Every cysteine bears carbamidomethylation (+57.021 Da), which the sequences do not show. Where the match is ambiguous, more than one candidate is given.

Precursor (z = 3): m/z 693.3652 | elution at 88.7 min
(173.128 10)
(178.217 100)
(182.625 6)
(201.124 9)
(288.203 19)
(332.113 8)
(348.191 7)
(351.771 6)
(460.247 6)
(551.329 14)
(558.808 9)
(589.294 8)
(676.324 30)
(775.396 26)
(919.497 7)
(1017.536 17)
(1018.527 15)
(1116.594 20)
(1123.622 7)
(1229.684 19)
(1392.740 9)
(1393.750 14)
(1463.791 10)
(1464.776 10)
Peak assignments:
m/z 173.128: a2
m/z 201.124: b2
m/z 288.203: y2
m/z 348.191: internal-IAY
m/z 460.247: y4
m/z 558.808: y9++
m/z 589.294: y5
m/z 676.324: y6
m/z 775.396: y7
m/z 1017.536: y8
m/z 1116.594: y9
m/z 1229.684: y10
m/z 1392.740: y11
m/z 1393.750: y11 isotope
m/z 1463.791: y12
Likeliest peptide: ISDEGIAYLVK[GG]VSEGDLR, probability 99%
Modifications: a diglycine remnant of ubiquitin on K11
Error: +2.2 ppm
Bond coverage: 11 of 17
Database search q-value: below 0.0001
Protein match: Replication factor C subunit 4 (RFC4, P35249)
Residues: 222-239
Observed mass: 2077.074 Da
Residues whose order the peaks leave open: I1-S2, D3-I6, G15-D16, L17-R18

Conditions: The sample was obtained from Homo sapiens. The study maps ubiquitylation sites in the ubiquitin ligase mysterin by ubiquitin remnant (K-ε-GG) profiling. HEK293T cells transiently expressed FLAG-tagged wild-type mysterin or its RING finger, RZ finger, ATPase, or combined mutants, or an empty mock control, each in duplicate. Experimental condition: strain: HEK293T; material: cells; genotype: mysterin RZ finger mutant (H4509A) overexpression; extract: K-ε-GG ubiquitin remnant peptide enrichment. Digestion protease: trypsin. The peptide ions were fragmented by HCD; the mass spectrometer was Orbitrap Fusion Lumos.